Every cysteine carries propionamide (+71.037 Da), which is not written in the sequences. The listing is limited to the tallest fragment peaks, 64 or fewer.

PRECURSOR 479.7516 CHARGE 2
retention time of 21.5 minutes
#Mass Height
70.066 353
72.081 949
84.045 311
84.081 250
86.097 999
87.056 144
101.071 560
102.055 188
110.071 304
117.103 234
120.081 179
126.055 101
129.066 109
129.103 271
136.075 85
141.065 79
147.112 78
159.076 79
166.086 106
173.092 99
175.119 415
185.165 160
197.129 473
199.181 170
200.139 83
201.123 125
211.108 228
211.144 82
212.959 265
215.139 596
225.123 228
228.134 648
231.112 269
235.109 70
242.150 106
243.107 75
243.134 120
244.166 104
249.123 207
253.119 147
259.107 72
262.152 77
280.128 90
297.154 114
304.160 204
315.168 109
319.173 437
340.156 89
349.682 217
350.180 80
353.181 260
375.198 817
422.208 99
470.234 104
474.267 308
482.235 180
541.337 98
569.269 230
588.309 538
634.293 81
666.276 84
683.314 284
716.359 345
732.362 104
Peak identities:
m/z 72.081: Imm-V
m/z 84.045: Imm-E-H2O
m/z 86.097: Imm-L/I
m/z 87.056: Imm-N
m/z 101.071: Imm-Q
m/z 102.055: a1
m/z 175.119: y1
m/z 215.139: a2
m/z 225.123: b2-H2O
m/z 242.150: LQ internal
m/z 243.107: QN internal
m/z 243.134: b2
m/z 304.160: y2
m/z 349.682: y6-H2O^2
m/z 353.181: b3-H2O
m/z 375.198: y3
m/z 474.267: y4
m/z 588.309: y5
m/z 716.359: y6
Peptide call: ELQNVAER, probability 99%
Modified residues: none
Molecular formula: C39H67N13O15
Calculated mass: 957.4880 Da
Matched intensity: 49%
Protein match: FYVE and coiled-coil domain autophagy adaptor 1 (FYCO1, A0AAA9SH98)
Protein positions: 623-630
Taxon: Bos taurus
Order taken from the database: E1-L2
Probably mixed in: EFNSYGSR [z=2] - y2 262.152, y3 319.173, y4 482.235, y5 569.269, y6 683.314

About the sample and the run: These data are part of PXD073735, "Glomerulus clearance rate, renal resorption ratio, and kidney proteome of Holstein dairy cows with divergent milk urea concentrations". The sample was taken from Bos taurus. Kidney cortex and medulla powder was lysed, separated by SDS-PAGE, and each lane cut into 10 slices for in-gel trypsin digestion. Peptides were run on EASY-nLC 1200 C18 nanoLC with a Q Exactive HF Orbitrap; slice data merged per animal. Recorded for this sample: strain: German Holstein; material: kidney cortex and medulla; medium: total mixed ration, 15% crude protein. The proteins had been digested by trypsin. Acquired on Q Exactive HF.